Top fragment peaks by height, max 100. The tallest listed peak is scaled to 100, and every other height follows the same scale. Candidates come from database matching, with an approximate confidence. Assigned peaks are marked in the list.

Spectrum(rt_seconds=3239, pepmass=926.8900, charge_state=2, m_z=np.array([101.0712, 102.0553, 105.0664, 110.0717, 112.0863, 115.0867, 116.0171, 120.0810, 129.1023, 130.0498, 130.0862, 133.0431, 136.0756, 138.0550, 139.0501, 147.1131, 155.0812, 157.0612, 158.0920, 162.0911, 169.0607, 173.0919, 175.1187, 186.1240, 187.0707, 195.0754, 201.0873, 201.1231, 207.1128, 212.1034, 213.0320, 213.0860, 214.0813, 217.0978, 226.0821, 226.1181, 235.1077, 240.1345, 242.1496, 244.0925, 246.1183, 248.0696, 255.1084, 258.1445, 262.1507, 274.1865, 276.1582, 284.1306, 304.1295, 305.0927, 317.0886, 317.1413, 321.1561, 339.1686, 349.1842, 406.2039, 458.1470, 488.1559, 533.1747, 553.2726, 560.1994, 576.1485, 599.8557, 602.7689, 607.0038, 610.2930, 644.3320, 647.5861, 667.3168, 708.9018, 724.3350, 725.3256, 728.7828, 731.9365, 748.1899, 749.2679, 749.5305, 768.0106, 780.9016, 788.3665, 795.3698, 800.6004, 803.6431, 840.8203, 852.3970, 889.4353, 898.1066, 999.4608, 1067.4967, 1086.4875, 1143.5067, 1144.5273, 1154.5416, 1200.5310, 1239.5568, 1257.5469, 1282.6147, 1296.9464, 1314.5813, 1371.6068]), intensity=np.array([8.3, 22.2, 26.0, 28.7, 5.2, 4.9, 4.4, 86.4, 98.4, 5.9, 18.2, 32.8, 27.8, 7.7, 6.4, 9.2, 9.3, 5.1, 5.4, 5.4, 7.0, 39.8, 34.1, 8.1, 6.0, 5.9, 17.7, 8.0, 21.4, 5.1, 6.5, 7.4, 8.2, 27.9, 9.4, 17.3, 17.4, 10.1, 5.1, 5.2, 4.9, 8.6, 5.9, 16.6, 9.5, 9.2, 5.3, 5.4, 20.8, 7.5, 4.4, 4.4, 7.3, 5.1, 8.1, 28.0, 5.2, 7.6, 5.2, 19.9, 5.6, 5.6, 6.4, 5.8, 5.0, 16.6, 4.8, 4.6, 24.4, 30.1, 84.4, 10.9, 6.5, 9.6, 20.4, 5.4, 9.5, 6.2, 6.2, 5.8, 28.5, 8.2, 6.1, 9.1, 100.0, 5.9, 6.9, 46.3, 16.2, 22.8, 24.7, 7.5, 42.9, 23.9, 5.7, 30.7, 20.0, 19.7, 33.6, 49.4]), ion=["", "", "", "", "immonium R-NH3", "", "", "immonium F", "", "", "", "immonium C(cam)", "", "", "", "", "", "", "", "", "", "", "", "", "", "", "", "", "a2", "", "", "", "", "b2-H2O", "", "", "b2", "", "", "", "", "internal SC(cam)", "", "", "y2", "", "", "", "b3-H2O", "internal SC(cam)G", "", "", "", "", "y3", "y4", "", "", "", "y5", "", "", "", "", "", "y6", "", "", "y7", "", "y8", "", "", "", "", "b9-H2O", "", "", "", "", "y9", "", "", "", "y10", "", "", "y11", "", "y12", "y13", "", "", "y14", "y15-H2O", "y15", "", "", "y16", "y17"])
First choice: FSSC(cam)GGGGGSFGAGGGFGSRS, very strong, 99%
Modifications: carbamidomethylation on C4 | Calculated monoisotopic mass: 1851.7595 Da | Precursor mass error: +3.2 ppm | Bond coverage: 17 of 20 | Protein match: Keratin, type II cytoskeletal 1 (KRT1, P04264) | Protein positions: 46-66 | Precursor neutral mass: 1851.765 Da | Order taken from the database: F1-S2, S3-C4, R20-S21

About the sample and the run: The biological material was derived from Homo sapiens. Sample conditions: material: peripheral blood mononuclear cells; treatment: untreated control; extract: nuclear proteins; method: Q Exactive LC-MS/MS. Fragmentation by HCD.